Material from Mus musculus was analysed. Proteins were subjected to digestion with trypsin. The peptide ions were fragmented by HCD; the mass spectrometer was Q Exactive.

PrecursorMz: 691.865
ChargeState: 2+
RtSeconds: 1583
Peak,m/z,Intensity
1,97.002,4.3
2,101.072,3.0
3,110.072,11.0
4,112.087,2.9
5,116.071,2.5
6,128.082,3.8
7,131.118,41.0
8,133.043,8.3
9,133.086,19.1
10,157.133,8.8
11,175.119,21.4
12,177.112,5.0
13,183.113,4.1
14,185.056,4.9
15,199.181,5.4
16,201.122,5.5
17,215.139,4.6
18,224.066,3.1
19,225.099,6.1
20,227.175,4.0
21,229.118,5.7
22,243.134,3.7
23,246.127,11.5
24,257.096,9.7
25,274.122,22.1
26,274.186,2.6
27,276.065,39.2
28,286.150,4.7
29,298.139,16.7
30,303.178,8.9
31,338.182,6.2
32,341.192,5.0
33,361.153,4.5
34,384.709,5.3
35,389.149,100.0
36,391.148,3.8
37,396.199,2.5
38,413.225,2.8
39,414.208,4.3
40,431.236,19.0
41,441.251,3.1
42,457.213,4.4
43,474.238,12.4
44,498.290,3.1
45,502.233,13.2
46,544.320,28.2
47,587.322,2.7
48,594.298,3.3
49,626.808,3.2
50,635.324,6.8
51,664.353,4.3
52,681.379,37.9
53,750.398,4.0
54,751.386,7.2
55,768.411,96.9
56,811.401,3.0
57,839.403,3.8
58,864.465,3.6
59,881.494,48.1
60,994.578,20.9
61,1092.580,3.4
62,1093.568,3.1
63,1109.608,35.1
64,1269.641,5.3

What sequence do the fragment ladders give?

The neutral mass of the precursor (m/z 691.865, 2+) is 1381.715 Da.

y-ion series, C-terminus onward, starting at 19.018 (water plus a proton):
y1 175.119: +156.101 = R
y2 303.178: +128.059 = Q
y3 431.236: +128.058 = Q
y4 544.320: +113.084 = L/I
y5 681.379: +137.059 = H
y6 768.411: +87.032 = S
y7 881.494: +113.083 = L/I
y8 994.578: +113.084 = L/I
y9 1109.608: +115.030 = D
y10 1269.641: +160.033 = C(+57.02)
Remaining mass between the last y ion and MH+: 113.08 = L/I

b ladder from the N-terminus, baseline proton = 1.007:
b2 274.122: +273.115 = possibly C(+57.02) + L/I, or S + W
b3 389.149: +115.027 = D
b4 502.233: +113.084 = L/I
b? 839.403: +337.170 = residues left unassigned

The peptide assignment is LC(+57.02)DLLSHLQQR, for which the calculated mass is 1381.714 Da. The ladders do not distinguish L from I.

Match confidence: 0.99
Annotated peaks: y1 +R (175.12), y2 +Q (303.18), y3 +Q (431.24), y4 +L (544.32), y5 +H (681.38), y5²⁺ (341.19), y6 +S (768.41), y6²⁺ (384.71), y7 +L (881.49), y7²⁺ (441.25), y8 +L (994.58), y9 +D (1109.61), y10 +C(+57.02) (1269.64), y10²⁺ (635.32), b2 +LC(+57.02) (274.12), b3 +D (389.15), b4 +L (502.23), b7 +LSH (839.40), y2-NH3 (286.15), y3-H2O (413.23), y3-NH3 (414.21), y5-NH3 (664.35), y6-H2O (750.40), y6-NH3 (751.39), y7-NH3 (864.47), y9-NH3 (1092.58), y10-NH3²⁺ (626.81), a2 (246.13), a3 (361.15), a4 (474.24), internal LS-H2O (183.11), internal LL-CO (199.18), internal LS (201.12), internal SH (225.10), internal LL (227.18), internal DL (229.12), internal C(+57.02)D (276.07), internal LSH (338.18), immonium Q (101.07), immonium H (110.07), immonium R-NH3 (112.09), immonium C(cam) (133.04)